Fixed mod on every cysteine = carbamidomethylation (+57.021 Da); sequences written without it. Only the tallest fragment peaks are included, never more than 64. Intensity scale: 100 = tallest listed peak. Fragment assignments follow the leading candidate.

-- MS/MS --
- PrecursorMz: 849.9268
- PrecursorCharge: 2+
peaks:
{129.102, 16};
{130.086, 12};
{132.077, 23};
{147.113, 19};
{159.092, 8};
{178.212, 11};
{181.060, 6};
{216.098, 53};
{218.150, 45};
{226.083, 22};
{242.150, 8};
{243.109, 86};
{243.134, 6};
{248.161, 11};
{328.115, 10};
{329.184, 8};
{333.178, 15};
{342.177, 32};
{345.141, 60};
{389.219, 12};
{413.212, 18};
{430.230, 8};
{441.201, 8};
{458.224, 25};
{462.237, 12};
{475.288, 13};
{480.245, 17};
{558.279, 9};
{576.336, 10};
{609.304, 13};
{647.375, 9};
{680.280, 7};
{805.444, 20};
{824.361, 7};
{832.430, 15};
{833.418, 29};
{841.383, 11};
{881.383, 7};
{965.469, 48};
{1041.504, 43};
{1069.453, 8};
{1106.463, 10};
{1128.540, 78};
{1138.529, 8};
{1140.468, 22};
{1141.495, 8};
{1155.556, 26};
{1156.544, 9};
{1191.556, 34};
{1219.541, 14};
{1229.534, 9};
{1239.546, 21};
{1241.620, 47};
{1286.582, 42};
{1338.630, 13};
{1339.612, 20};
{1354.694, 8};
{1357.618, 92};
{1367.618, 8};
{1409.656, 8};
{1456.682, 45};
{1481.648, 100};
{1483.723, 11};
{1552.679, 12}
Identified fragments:
147.113 y1 +K
248.161 y2 +T
475.288 y4 +NI
576.336 y5 +T
647.375 y6 +A
805.444 y8 +SA
965.469 y9 +C
1128.540 y10 +Y
1241.620 y11 +L
1354.694 y12 +L
216.098 b2 +SQ
345.141 b3 +E
458.224 b4 +L
129.102 y1-H2O
130.086 y1-NH3
328.115 b3-NH3
441.201 b4-NH3
430.230 a4
329.184 internal TNI
Proposed sequence: SQELLYCSAATNITK
Estimated probability: 45%
Other contenders: SQELLYCSAATNLTK (45%)

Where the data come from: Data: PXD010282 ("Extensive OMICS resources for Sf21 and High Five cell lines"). Organisms in this study: Spodoptera frugiperda and Trichoplusia ni. Conditions of this sample: strain: High Five; material: cells; extract: tryptic peptides, high pH reversed-phase prefractionated; method: MaxQuant Andromeda peak list, HCD FTMS. Proteins were digested with trypsin. Peaks come from MaxQuant's processed lists, in which most multiply charged fragments are given as 1+.